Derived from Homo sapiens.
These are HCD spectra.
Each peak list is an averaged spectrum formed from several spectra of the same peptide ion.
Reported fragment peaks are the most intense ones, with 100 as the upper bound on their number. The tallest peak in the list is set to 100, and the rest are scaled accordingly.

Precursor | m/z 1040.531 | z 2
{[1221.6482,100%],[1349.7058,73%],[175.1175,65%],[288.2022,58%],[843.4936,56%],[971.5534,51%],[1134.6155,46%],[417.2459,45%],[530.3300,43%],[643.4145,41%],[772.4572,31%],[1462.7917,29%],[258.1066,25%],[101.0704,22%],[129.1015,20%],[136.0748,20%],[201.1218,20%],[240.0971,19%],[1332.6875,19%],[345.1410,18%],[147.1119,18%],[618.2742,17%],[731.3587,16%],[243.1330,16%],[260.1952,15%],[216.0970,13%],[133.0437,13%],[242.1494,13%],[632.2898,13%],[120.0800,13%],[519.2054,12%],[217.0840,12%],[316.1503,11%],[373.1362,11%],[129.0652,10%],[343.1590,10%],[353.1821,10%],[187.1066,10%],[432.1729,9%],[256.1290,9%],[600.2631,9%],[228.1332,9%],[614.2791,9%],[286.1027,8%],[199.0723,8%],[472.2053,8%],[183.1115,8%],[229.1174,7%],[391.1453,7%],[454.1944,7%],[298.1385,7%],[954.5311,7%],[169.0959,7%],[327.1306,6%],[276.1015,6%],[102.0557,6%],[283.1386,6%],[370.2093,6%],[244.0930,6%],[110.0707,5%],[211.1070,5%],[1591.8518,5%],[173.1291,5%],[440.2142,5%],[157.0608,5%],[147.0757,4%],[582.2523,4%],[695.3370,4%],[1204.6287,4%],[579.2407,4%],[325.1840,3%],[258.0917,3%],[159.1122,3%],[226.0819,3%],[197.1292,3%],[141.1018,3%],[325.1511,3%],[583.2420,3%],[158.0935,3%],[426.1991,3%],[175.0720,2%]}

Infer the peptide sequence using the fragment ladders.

The precursor appears at m/z 1040.531 with charge 2+; its neutral mass is 2079.047 Da.

Start at 19.018 (water plus a proton) and follow the y series from the C-terminus:
y1 175.1175: +156.0997 = R
y2 288.2022: +113.0847 = L/I
y3 417.2459: +129.0437 = E
y4 530.3300: +113.0841 = L/I
y5 643.4145: +113.0845 = L/I
y6 772.4572: +129.0427 = E
y7 843.4936: +71.0364 = A
y8 971.5534: +128.0598 = Q
y9 1134.6155: +163.0621 = Y
y10 1221.6482: +87.0327 = S
y11 1349.7058: +128.0576 = Q
y12 1462.7917: +113.0859 = L/I
Remainder from the last y ion to MH+: 617.26 = an unresolved gap

We read the b series from the N-terminus, starting from a proton (1.007):
b2 187.1066: +186.0993 = possibly S + V
b? 618.2742: +431.1676 = an unresolved gap
b? 731.3587: +113.0845 = L/I

The steps fix {186.0993}{431.1676}LQSYQAELLELR, where a mass stands for residues that they leave open. Each L may be isoleucine.

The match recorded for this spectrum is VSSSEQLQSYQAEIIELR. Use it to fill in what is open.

VS weighs 186.100, for the gap of 186.0993.
SSEQ weighs 431.165, for the gap of 431.1676.
Whole peptide: calculated 2079.048 Da, measured 2079.047.

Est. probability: 99%
Annotated peaks: y_10 (1221.6482); y_11 (1349.7058); y_1 (175.1175); y_2 (288.2022); y_7 (843.4936); y_8 (971.5534); y_9 (1134.6155); y_3 (417.2459); y_4 (530.3300); y_5 (643.4145); y_6 (772.4572); y_12 (1462.7917); int(EQ) (258.1066); Imm-Q (101.0704); Imm-Y (136.0748); int(EQ-H2O) (240.0971); y_11-NH3 (1332.6875); int(SEQ) (345.1410); b_6 (618.2742); b_7 (731.3587); int(EI) (243.1330); int(QS) (216.0970); int(QL) (242.1494); int(SE) (217.0840); b_4-H2O (343.1590); b_2 (187.1066); int(SSEQ) (432.1729); b_3-H2O (256.1290); b_6-H2O (600.2631); int(SE-H2O) (199.0723); b_5-H2O (472.2053); int(SSSE) (391.1453); y_8-NH3 (954.5311); b_2-H2O (169.0959); int(SEQ-H2O) (327.1306); Imm-E (102.0557); int(QLQ) (370.2093); int(SS-H2O) (157.0608); int(SS-CO) (147.0757); y_10-NH3 (1204.6287); a_2 (159.1122); y_1-NH3 (158.0935); int(SS) (175.0720)